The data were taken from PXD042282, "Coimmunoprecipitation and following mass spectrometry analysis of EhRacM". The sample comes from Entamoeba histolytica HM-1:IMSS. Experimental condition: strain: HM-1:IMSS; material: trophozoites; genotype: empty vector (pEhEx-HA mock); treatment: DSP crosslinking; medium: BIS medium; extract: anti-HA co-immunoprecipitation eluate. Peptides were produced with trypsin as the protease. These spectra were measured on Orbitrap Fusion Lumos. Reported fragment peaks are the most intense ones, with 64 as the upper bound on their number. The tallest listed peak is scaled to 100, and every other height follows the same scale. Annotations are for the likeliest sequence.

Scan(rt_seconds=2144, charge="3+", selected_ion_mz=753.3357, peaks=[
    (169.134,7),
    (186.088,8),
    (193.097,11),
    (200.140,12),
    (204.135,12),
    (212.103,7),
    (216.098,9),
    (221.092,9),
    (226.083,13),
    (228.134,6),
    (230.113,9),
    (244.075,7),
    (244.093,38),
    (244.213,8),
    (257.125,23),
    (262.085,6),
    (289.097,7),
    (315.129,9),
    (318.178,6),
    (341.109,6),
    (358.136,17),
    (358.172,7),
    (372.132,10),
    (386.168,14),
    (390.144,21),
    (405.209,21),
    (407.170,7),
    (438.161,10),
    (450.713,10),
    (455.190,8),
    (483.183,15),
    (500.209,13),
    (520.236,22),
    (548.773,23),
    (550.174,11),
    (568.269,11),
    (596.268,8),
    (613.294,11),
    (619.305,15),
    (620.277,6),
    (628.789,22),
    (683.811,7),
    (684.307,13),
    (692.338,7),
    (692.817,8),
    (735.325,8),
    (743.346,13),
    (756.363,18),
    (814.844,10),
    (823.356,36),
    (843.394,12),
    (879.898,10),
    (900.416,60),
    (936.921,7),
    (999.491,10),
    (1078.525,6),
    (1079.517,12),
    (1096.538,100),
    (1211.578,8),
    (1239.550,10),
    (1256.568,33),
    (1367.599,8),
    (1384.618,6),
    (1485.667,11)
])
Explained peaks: y2+ = 204.135 | y3+ = 318.178 | y4+ = 405.209 | y5+ = 520.236 | y6+ = 619.305 | y7+ = 756.363 | y8+ = 843.394 | y9+ = 900.416 | y9++ = 450.713 | y10+ = 999.491 | y11+ = 1096.538 | y11++ = 548.773 | y12+ = 1256.568 | y12++ = 628.789 | y13+ = 1384.618 | y13++ = 692.817 | y14+ = 1485.667 | y14++ = 743.346 | y15++ = 823.356 | y16++ = 879.898 | y17++ = 936.921 | b3+ = 257.125 | b4+ = 386.168 | b5+ = 500.209 | b6+ = 613.294 | y11-H2O+ = 1078.525 | y11-NH3+ = 1079.517 | y12-NH3+ = 1239.550 | y12-NH3++ = 620.277 | y13-NH3+ = 1367.599 | y13-H2O++ = 683.811 | y13-NH3++ = 684.307 | y15-NH3++ = 814.844 | b5-NH3+ = 483.183 | b6-NH3+ = 596.268 | a4+ = 358.172 | internal AN = 186.088 | internal NI-CO = 200.140 | internal TQ-H2O = 212.103 | internal NE-CO = 216.098 | internal NE-H2O = 226.083 | internal NI = 228.134 | internal TQ = 230.113 | internal C[Carbamidomethyl]T-H2O = 244.075 | internal NE = 244.093 | internal C[Carbamidomethyl]T = 262.085 | internal QC[Carbamidomethyl] = 289.097 | internal ANE = 315.129 | internal NEN = 358.136 | internal C[Carbamidomethyl]TQ-H2O = 372.132 | internal C[Carbamidomethyl]TQ = 390.144 | internal C[Carbamidomethyl]TQC[Carbamidomethyl] = 550.174
ID: AANENIC[Carbamidomethyl]TQC[Carbamidomethyl]PVGSHVDSNGK
Posterior probability: 99%
Modifications: carbamidomethylation on C7 and carbamidomethylation on C10
Elemental formula: C89H144N30O35S2
Monoisotopic mass: 2256.9852 Da
Intensity explained: 89%
Bonds covered: 17 of 20
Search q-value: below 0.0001
Protein: Gal/GalNAc lectin subunit Igl2 (EHI_065330, C4M6L0)
Organism: Entamoeba histolytica
Precursor neutral mass: 2256.985 Da